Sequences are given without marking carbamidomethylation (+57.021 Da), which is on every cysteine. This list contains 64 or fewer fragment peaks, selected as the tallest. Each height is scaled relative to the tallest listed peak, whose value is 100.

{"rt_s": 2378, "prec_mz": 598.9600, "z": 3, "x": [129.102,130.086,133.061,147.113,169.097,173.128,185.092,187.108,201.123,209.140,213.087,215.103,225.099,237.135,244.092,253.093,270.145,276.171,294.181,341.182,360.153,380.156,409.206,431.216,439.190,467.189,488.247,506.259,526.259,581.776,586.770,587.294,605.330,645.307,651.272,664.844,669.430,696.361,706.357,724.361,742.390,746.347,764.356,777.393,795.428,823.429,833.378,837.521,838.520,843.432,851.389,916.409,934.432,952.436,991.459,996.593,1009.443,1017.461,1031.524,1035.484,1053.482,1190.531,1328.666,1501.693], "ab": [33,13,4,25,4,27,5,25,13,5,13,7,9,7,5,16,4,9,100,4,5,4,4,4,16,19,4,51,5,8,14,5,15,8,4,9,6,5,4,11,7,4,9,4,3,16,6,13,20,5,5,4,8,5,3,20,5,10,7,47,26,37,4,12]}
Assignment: DVDHPSLSTTHVPDFK (0.99)
Formula: C79H119N21O27
Calculated mass: 1793.8584 Da
Precursor error: -0.1 ppm
Bonds covered: 12 of 15
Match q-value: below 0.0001
Protein: Methyltransferase type 11 domain-containing protein (SMACR_09494, A0A8S8ZFD4)
Residues: 139-154
Neutral mass: 1793.858 Da
Assignments:
y1: 147.113
y2: 294.181
y3: 409.206
y4: 506.259
y5: 605.330
y6: 742.390
y7: 843.432
y9: 1031.524
y12++: 664.844
b2: 215.103
b4: 467.189
b6: 651.272
b7: 764.356
b8: 851.389
b9: 952.436
b10: 1053.482
b11: 1190.531
b12++: 645.307
b14: 1501.693
y1-H2O: 129.102
y1-NH3: 130.086
y2-H2O: 276.171
y4-H2O: 488.247
y13-H2O++: 724.361
b7-H2O: 746.347
b8-H2O: 833.378
b9-H2O: 934.432
b10-H2O: 1035.484
b11-H2O++: 586.770
a2: 187.108
a4: 439.190
int. SL-CO: 173.128
int. PS: 185.092
int. SL: 201.123
int. HV-CO: 209.140
int. PD: 213.087
int. DH-CO: 225.099
int. HV: 237.135
int. DH: 253.093
int. PDF: 360.153

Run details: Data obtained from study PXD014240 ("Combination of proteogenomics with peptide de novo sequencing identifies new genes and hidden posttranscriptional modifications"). Species of origin: Sordaria macrospora. Sample details: strain: R19027 (wild type); genotype: wild type; genome: PRJNA391581; material: mycelium; time: 7 days; medium: BMM liquid medium; method: trypsin digestion, pH 8. The enzyme used for digestion was trypsin.